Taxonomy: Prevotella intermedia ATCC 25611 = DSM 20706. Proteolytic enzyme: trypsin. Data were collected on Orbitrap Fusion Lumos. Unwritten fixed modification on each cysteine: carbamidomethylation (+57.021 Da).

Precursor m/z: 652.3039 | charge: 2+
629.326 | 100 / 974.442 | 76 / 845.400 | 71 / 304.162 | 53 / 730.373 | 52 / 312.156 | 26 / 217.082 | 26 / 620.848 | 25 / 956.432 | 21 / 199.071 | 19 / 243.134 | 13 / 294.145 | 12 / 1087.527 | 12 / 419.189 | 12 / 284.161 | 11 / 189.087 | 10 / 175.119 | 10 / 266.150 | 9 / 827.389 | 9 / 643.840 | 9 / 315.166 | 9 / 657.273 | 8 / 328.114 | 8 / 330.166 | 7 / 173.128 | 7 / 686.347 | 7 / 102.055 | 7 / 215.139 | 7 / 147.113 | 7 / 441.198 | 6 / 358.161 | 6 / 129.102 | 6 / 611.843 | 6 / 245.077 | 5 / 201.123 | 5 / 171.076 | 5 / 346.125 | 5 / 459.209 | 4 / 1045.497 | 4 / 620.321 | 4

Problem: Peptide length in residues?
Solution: It has 11 residues.

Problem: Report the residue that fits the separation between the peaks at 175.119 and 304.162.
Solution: The spacing of 129.043 matches glutamate (E), whose residue mass is 129.043.

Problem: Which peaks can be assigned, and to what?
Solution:
ion	m/z
y1 +R	175.119
y2 +E	304.162
y3 +D	419.189
y5 +PI	629.326
y5(2+)	315.166
y6 +T	730.373
y7 +D	845.400
y8 +E	974.442
y9 +I	1087.527
b2 +ES	217.082
b3 +I	330.166
b4 +E	459.209
y7-H2O	827.389
y8-H2O	956.432
b2-H2O	199.071
b3-H2O	312.156
b4-H2O	441.198
b6-H2O	657.273
a1	102.055
a2	189.087
int. SI-CO	173.128
int. SI	201.123
int. IE-CO	215.139
int. IE	243.134
int. ED	245.077
int. EDT-H2O	328.114
int. EDT	346.125
int. IED	358.161

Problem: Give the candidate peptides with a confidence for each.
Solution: ESIEDTPIDER
P(correct): 0.99

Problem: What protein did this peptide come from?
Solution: Protein translocase subunit SecA (secA, A0A0T7APW0), residues 71 to 81.

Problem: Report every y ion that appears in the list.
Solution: y1, y2, y3, y5, y6, y7, y8 and y9.